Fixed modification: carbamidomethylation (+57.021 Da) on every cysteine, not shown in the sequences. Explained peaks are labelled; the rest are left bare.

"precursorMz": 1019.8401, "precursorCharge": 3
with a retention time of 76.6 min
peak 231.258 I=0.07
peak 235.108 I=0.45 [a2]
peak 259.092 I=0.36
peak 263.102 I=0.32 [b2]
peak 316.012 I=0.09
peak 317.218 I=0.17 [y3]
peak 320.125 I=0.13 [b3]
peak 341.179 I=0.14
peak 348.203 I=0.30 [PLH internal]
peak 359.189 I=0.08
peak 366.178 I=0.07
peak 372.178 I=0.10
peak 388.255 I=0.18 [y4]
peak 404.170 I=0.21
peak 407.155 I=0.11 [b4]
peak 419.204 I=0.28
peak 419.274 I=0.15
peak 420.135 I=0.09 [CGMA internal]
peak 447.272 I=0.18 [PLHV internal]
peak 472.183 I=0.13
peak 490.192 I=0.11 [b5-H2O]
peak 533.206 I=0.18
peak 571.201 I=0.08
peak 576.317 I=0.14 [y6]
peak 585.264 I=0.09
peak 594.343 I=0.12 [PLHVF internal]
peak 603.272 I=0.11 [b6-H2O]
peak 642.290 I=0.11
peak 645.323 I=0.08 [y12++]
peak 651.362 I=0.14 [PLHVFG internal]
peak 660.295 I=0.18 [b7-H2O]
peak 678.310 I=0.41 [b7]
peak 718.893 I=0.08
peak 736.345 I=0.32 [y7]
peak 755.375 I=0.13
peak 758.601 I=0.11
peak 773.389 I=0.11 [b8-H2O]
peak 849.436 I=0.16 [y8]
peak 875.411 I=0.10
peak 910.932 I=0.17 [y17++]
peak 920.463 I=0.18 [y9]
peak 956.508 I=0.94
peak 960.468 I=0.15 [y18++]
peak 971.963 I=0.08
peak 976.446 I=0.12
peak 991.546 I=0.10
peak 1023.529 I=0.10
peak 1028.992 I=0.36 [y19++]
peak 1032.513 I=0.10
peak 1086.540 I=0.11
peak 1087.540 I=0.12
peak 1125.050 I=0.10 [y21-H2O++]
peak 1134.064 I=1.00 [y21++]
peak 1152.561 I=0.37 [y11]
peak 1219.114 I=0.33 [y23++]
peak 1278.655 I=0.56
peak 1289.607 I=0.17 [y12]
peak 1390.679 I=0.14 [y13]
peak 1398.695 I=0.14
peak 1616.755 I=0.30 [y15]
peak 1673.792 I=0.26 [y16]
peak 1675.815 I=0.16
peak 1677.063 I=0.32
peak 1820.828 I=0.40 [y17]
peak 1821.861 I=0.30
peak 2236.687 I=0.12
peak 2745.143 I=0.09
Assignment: DFGSTLGIPLHVFGPETHMTAICGMALGK
How sure: very high, 99%
Also possible: none
Modifications: only the fixed ones; Elemental formula: C136H213N35O39S3; Theoretical neutral mass: 3056.4922 Da; Mass error: +2.0 ppm; Explained intensity: 57%; Backbone bonds with an ion: 20 of 28; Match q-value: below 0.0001; Measured neutral mass: 3056.498 Da; Stretches of unproven order: D1-F2, T5-L6, P9-L10, P15-E16, M19-T20, G24-M25, L27-K29

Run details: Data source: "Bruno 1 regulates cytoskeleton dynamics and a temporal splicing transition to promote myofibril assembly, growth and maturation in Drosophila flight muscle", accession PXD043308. Sample from Drosophila melanogaster. Experimental condition: material: flight muscle. The sample was digested using trypsin. Fragmentation: HCD; instrument: Q Exactive HF.